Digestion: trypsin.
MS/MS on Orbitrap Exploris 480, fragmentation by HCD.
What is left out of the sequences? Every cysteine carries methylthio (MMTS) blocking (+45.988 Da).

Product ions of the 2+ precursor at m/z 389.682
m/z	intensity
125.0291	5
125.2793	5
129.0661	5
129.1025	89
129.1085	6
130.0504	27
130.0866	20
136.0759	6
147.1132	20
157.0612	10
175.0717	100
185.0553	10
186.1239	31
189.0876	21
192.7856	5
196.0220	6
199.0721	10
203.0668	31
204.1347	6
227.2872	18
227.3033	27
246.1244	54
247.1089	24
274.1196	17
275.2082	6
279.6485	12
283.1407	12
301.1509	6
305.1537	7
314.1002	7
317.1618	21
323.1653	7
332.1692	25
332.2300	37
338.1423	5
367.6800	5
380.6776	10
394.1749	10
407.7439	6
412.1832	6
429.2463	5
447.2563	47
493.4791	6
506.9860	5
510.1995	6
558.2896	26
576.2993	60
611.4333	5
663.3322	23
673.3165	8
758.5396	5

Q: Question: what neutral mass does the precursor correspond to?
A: Taking the proton mass 1.00728 off the m/z and then multiplying by 2 gives 777.349 Da.

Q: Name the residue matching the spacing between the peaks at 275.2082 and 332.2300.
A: Difference 57.0218, in line with glycine (G) (residue mass 57.0215).

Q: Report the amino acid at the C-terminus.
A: K, lysine.

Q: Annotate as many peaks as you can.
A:
  147.1132 y1
  275.2082 y2
  332.2300 y3
  447.2563 y4
  576.2993 y5
  663.3322 y6
  332.1692 y6^2+
  203.0668 b2
  129.1025 y1-18
  130.0866 y1-17
  429.2463 y4-18
  558.2896 y5-18
  279.6485 y5-18^2+
  323.1653 y6-18^2+
  185.0553 b2-18
  314.1002 b3-18
  175.0717 a2
  380.6776 prec-18^2+
  186.1239 GK internal
  301.1509 DGK internal

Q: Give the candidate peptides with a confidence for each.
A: DSEDGKK
Chance of being right: 0.99
Other candidates: nothing close

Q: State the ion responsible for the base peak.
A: The ion a2 gives the peak at m/z 175.0717; it corresponds to the first 2 residues (DS), charge 1+, minus CO.